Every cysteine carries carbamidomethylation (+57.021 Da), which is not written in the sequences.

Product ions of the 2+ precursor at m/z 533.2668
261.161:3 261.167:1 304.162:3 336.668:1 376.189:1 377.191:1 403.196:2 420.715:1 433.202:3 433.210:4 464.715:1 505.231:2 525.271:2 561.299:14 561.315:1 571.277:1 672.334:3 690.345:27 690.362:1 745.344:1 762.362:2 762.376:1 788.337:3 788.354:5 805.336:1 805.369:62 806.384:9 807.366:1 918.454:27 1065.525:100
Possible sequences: {"FLDEKEER": "99%"}
Modifications: none
Calculated mass: 1064.5138 Da
Explained intensity: 89%
Cleavages seen: 6 of 7
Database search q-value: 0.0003
Order taken from the database: E7-R8
Assignments:
y2: 304.162
y3: 433.202
y4: 561.299
y5: 690.345
y6: 805.369
y6++: 403.196
y7: 918.454
b2: 261.161
b3: 376.189
b4: 505.231
b6: 762.362
y5-H2O: 672.334
y5-H2O++: 336.668
y6-NH3: 788.337
b6-NH3: 745.344
prec: 1065.525

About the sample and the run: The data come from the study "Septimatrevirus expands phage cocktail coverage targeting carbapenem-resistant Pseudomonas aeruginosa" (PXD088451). The sample was digested using trypsin. The mass spectrometer was timsTOF HT.